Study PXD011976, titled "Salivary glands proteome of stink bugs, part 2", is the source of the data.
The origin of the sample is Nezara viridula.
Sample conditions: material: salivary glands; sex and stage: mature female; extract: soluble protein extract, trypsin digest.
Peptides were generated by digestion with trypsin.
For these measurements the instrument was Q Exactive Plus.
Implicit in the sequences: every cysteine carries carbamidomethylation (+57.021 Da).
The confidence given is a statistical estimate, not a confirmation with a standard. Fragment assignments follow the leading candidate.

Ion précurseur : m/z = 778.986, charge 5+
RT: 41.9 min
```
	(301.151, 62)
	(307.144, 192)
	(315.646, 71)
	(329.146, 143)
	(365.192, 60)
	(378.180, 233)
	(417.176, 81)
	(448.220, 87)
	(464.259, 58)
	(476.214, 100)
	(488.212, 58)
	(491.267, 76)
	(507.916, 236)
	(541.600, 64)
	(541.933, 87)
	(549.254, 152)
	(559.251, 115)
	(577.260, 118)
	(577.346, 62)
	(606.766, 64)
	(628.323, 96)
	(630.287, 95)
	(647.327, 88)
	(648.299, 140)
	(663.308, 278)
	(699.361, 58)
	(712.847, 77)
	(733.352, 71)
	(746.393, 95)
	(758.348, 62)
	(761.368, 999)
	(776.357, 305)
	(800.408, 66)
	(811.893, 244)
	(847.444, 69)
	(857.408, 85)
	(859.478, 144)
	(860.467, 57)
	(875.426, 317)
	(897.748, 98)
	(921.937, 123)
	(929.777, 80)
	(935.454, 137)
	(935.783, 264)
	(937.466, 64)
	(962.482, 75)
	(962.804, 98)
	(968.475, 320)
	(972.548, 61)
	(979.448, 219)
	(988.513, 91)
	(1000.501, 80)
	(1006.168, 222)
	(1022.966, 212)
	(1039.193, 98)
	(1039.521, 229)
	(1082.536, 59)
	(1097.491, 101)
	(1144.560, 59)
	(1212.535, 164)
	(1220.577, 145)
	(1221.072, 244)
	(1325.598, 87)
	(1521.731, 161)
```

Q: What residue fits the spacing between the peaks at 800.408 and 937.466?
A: The interval measures 137.058 and matches histidine (H), residue mass 137.059.

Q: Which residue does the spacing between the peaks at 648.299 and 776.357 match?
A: A gap of 128.058 fits glutamine (Q), residue mass 128.059.

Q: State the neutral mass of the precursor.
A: The value is 3889.894 Da, the product of (m/z − 1.00728) and 5.

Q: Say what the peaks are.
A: {"301.151": "a4", "307.144": "y2", "329.146": "b4", "365.192": "internal LNH", "378.180": "y3", "448.220": "a5", "464.259": "internal VLNH", "476.214": "b5", "491.267": "y4", "507.916": "y13 3+", "541.600": "y14 3+", "541.933": "y14 3+ iso1", "549.254": "y9 2+", "559.251": "b6-H2O", "577.260": "b6", "606.766": "y10 2+", "628.323": "y5", "630.287": "b7-H2O", "648.299": "b7", "663.308": "y11 2+", "699.361": "y6", "712.847": "y12 2+", "758.348": "b8-H2O", "761.368": "y13 2+", "776.357": "b8", "800.408": "y7", "811.893": "y14 2+", "857.408": "b9-H2O", "875.426": "b9", "897.748": "y24 3+", "921.937": "y16 2+", "935.454": "y25 3+", "935.783": "y25 3+ iso1", "937.466": "y8", "968.475": "y26 3+", "979.448": "y17 2+", "988.513": "b10", "1006.168": "y27 3+", "1022.966": "y18 2+", "1039.193": "y28 3+", "1039.521": "y28 3+ iso1", "1097.491": "y9", "1212.535": "y10", "1220.577": "y22 2+", "1221.072": "y22 2+ iso1", "1325.598": "y11", "1521.731": "y13"}

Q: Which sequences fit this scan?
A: AAADFTAQVIVLNHPGQISN[+0.9840]GYTPVLDCHTAHIACK, probability 98%

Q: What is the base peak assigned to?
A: m/z 761.368 = y13 2+; the last 13 residues (PVLDCHTAHIACK), charge 2+.

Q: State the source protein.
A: Elongation factor 1-alpha (NEZAVI_LOCUS14427, A0A9P0HRN9), residues 336 to 371.

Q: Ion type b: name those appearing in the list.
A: b4, b5, b6, b7, b8, b9 and b10.